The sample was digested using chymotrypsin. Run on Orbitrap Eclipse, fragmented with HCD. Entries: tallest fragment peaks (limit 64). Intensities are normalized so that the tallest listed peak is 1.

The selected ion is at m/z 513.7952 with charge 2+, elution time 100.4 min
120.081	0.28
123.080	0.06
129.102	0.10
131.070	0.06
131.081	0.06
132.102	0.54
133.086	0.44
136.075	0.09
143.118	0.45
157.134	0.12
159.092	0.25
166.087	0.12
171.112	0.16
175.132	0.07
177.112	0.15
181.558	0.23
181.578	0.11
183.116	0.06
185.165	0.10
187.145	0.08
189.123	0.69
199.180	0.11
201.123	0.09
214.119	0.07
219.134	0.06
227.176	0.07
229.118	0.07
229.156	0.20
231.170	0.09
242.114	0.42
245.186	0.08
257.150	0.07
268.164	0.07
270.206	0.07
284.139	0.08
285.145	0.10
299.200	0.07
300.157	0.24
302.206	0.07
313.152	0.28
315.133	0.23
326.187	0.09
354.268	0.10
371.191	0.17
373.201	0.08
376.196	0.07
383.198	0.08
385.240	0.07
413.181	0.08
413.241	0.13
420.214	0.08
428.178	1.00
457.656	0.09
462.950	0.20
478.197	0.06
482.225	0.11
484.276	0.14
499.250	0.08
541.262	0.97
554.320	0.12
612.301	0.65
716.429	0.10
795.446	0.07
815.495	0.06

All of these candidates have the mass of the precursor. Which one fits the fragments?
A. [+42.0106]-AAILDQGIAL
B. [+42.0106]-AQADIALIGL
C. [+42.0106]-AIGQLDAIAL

B, that is, [+42.0106]-AQADIALIGL.

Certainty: 0.99
Fragment matches: 132.102 -> y1; 189.123 -> y2; 302.206 -> y3; 242.114 -> b2; 313.152 -> b3; 428.178 -> b4; 541.262 -> b5; 612.301 -> b6; 171.112 -> y2-H2O; 214.119 -> a2; 199.180 -> internal-LI-CO; 201.123 -> internal-DI-CO; 227.176 -> internal-LI; 229.118 -> internal-DI; 300.157 -> internal-ADI; 315.133 -> internal-QAD; 371.191 -> internal-ADIA; 413.241 -> internal-DIAL